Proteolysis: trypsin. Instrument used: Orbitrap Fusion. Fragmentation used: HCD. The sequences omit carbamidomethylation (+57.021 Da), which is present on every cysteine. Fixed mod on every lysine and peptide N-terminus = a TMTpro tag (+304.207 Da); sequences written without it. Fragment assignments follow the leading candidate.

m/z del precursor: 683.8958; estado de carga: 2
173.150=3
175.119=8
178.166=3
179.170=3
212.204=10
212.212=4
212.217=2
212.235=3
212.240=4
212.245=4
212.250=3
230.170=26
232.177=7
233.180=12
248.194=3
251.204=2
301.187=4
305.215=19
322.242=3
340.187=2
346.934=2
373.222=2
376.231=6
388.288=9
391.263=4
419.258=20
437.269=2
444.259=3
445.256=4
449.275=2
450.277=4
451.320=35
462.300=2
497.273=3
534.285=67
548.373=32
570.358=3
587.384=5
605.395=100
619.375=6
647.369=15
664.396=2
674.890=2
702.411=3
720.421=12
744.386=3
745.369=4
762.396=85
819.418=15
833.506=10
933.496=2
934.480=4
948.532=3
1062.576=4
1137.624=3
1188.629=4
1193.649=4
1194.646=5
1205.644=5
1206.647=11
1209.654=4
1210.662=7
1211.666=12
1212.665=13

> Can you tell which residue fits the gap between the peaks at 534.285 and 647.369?
Here the gap is 113.084, a match for leucine or isoleucine (L/I) with its residue mass of 113.084.

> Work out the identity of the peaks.
451.320 [y1 +K]; 548.373 [y2 +P]; 605.395 [y3 +G]; 720.421 [y4 +D]; 833.506 [y5 +L]; 948.532 [y6 +D]; 419.258 [b1 +N]; 534.285 [b2 +D]; 647.369 [b3 +L]; 762.396 [b4 +D]; 819.418 [b5 +G]; 587.384 [y3-H2O]; 702.411 [y4-H2O]; 744.386 [b4-H2O]; 745.369 [b4-NH3]; 391.263 [a1]; 619.375 [a3]; 674.890 [parent-H2O 2+]; 305.215 [whole tag]

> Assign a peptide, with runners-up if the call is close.
  NDLDGPK, probability 0.99

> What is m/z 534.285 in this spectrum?
m/z 534.285 is b2: the first 2 residues (ND), charge 1+.

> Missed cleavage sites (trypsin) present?
There are none.